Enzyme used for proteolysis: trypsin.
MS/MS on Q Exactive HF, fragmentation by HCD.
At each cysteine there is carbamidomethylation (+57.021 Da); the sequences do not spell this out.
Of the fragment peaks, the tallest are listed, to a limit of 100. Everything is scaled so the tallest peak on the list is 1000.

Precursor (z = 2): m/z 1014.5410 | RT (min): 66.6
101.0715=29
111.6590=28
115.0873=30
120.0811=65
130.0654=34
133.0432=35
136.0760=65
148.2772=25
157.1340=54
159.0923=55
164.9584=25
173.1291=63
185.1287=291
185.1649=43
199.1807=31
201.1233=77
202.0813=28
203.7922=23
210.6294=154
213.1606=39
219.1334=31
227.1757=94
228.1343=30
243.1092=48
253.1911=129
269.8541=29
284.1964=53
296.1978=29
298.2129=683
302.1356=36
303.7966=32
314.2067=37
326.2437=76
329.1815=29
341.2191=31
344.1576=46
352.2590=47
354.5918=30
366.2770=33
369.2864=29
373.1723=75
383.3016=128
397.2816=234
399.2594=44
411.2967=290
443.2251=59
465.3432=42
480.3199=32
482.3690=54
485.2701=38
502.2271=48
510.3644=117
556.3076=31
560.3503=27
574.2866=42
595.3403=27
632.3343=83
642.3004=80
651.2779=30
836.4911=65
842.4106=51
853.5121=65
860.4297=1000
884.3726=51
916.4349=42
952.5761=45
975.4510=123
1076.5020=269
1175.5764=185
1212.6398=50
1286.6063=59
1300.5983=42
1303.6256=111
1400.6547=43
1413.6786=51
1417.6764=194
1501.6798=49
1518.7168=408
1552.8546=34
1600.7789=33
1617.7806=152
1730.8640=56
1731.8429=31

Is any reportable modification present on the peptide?
None to report.

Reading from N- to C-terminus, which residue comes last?
Residue: serine (S).

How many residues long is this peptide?
The peptide has 18 residues.

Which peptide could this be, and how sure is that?
LALLVTNQVTDPMREQLS (0.99)

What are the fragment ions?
{"immonium Q": 101.0715, "a2": 157.1340, "b2": 185.1287, "int LV-CO": 185.1649, "int LL-CO": 199.1807, "y2-H2O": 201.1233, "int LV": 213.1606, "y2": 219.1334, "int LL": 227.1757, "int QV": 228.1343, "int NQ": 243.1092, "int LVT-H2O": 296.1978, "b3": 298.2129, "int LVT": 314.2067, "int LLV": 326.2437, "y3-H2O": 329.1815, "int TNQ": 344.1576, "a4": 383.3016, "int ALLV": 397.2816, "b4": 411.2967, "int VTNQ": 443.2251, "a5": 482.3690, "b5": 510.3644, "y5": 632.3343, "int PMREQ": 642.3004, "b8-NH3": 836.4911, "y7-H2O": 842.4106, "b8": 853.5121, "y7": 860.4297, "b9": 952.5761, "y8": 975.4510, "y9": 1076.5020, "y10": 1175.5764, "y11-NH3": 1286.6063, "y11": 1303.6256, "y12-NH3": 1400.6547, "y12": 1417.6764, "y13-NH3": 1501.6798, "y13": 1518.7168, "b14": 1552.8546, "y14-NH3": 1600.7789, "y14": 1617.7806, "y15": 1730.8640}